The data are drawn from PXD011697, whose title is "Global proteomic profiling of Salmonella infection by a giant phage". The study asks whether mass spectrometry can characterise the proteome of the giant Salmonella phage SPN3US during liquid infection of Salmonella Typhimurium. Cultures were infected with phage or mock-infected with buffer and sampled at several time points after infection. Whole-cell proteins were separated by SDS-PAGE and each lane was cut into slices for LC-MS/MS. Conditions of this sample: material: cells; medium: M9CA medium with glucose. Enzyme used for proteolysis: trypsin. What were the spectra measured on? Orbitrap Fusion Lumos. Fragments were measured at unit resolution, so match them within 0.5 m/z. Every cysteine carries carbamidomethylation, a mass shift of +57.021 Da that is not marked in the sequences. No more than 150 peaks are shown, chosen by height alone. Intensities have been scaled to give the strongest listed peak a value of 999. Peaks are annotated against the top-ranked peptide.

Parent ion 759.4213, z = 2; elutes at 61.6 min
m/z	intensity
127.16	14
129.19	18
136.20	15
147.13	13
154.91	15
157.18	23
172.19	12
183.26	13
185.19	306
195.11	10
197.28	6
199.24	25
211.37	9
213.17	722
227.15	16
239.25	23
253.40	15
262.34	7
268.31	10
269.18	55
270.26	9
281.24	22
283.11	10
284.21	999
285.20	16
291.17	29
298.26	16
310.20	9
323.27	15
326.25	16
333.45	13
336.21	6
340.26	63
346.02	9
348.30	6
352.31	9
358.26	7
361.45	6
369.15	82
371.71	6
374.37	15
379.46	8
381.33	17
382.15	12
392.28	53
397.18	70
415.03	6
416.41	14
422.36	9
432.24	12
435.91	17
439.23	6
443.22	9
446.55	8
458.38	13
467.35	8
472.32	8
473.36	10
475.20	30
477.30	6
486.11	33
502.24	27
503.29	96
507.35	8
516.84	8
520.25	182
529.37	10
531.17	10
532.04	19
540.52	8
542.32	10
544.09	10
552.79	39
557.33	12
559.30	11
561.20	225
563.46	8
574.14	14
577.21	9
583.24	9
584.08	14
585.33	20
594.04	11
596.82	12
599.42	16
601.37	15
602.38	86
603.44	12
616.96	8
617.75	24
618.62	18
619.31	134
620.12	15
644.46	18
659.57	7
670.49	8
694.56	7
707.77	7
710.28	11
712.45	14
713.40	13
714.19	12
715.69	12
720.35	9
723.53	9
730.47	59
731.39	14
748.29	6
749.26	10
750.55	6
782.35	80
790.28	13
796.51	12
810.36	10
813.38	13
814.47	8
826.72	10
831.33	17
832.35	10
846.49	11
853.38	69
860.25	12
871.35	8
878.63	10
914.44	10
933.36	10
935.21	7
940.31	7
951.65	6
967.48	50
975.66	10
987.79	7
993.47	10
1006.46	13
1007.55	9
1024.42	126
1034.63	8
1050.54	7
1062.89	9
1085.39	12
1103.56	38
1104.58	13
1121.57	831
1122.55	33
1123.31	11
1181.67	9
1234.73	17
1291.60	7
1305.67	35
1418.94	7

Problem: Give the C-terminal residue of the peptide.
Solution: Lysine, K.

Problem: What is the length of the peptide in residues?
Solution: 15 residues.

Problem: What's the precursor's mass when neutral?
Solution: The value is 1516.828 Da, the product of (m/z − 1.00728) and 2.

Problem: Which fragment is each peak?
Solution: y3 +GSK 291.17; y4 +T 392.28; y5 +Q 520.25; y6 +V 619.31; y7 +Y 782.35; y8 +A 853.38; y9 +N 967.48; y10 +G 1024.42; y11 +P 1121.57; y11++ 561.20; y12++ +L 617.75; y13 +A 1305.67; b2 +VL 213.17; b3 +A 284.21; b4 +L 397.18; y5-H2O 502.24; y5-NH3 503.29; y6-NH3 602.38; y9-H2O++ 475.20; y11-H2O 1103.56; a2 185.19; a4 369.15; y6-NH3 iso1 603.44; y6 iso1 620.12; y11-H2O iso1 1104.58; y11 iso1 1122.55

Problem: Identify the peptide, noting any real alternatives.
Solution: VLALPGNAYVQTGSK [very high]

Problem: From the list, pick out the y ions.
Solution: y3, y4, y5, y6, y7, y8, y9, y10, y11, y12 and y13.

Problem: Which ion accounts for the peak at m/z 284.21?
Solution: The annotation at m/z 284.21 is b3, which stands for the first 3 residues (VLA), charge 1+.